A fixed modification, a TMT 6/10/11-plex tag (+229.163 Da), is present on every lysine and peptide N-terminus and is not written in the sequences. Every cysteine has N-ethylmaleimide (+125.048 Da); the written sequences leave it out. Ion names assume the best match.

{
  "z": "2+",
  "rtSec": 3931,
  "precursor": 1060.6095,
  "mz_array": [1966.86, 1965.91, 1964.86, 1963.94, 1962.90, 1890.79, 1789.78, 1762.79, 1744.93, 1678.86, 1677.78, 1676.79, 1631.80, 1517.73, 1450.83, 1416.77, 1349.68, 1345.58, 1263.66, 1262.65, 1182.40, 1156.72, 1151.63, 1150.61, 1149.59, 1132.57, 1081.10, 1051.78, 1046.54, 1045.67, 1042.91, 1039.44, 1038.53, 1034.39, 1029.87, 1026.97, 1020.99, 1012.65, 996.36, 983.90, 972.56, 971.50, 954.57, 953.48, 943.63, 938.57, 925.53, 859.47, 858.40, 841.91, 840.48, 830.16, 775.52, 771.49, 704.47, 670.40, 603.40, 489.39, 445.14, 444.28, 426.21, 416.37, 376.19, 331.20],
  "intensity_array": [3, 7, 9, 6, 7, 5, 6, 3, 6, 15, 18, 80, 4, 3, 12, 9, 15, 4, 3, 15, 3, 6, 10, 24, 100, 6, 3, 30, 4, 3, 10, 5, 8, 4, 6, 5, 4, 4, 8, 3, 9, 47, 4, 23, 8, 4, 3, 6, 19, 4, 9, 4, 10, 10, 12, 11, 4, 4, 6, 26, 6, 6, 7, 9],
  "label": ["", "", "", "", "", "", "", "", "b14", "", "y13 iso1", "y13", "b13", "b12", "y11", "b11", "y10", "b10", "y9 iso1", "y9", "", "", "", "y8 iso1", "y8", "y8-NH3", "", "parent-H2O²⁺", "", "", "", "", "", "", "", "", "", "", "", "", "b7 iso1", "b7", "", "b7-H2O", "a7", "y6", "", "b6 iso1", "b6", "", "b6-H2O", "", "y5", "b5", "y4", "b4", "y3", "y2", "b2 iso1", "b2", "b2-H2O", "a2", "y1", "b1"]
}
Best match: TLPETSLPNYATNLK [99%]
Mods: only the fixed ones
Chemical formula: C90[13C]8H160N20[15N]2O29
Calculated monoisotopic mass: 2119.1931 Da
Error: +5.4 ppm
Neutral mass: 2119.204 Da
Order taken from the database: P3-E4, P8-N9

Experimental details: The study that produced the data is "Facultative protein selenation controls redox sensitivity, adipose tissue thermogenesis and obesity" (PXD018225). Organism of origin: Mus musculus. Proteolysis: trypsin. Mass spectrometer: LTQ Orbitrap Velos. Fragmentation method: CID. The fragment scans are low resolution (about ±0.5 m/z).